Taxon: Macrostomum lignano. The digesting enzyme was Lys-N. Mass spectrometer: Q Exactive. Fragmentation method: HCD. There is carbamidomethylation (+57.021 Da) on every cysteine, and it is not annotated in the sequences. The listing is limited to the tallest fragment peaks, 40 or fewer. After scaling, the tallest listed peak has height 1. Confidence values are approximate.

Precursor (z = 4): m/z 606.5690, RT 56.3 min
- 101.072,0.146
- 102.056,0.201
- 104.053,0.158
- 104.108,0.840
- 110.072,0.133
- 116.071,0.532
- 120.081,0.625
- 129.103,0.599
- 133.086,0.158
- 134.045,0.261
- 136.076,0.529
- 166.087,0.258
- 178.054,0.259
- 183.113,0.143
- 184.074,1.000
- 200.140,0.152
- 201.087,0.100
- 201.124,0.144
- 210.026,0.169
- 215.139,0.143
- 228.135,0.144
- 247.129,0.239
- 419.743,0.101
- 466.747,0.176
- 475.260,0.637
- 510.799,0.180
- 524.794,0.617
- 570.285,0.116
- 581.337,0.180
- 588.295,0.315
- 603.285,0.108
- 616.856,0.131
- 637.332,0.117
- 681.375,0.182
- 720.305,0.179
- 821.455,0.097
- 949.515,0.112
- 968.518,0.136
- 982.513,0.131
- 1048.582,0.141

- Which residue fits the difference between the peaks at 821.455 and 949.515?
  Peak-to-peak difference 128.060; matches glutamine (Q), residue mass 128.059.

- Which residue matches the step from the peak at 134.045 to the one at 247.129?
  Taking the difference yields 113.084, in agreement with leucine or isoleucine (L/I), residue mass 113.084.

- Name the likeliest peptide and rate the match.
  KLEEHLAQVLAEVKDMEVNID
Confidence in the match: 0.99
Runners-up: n/a

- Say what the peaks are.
  134.05 y1+
247.13 y2+
637.33 b5+
821.46 b7+
949.52 b8+
475.26 b8++
1048.58 b9+
524.79 b9++
581.34 b10++
616.86 b11++
681.38 b12++
982.51 b17++
466.75 b8-NH3++
101.07 Q immonium
102.06 E immonium
104.05 M immonium
110.07 H immonium

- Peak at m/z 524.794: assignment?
  m/z 524.794 is assigned as b9++, that is, the first 9 residues (KLEEHLAQV), charge 2+.

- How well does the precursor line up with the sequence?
  Taking 606.5676 as the calculated m/z, the error equals +2.3 ppm.

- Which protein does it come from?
  Tektin-1 (A0A1I8IUV2), residues 215 to 235; the same sequence is also encoded elsewhere (other genes: 5).

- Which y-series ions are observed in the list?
  y1 and y2.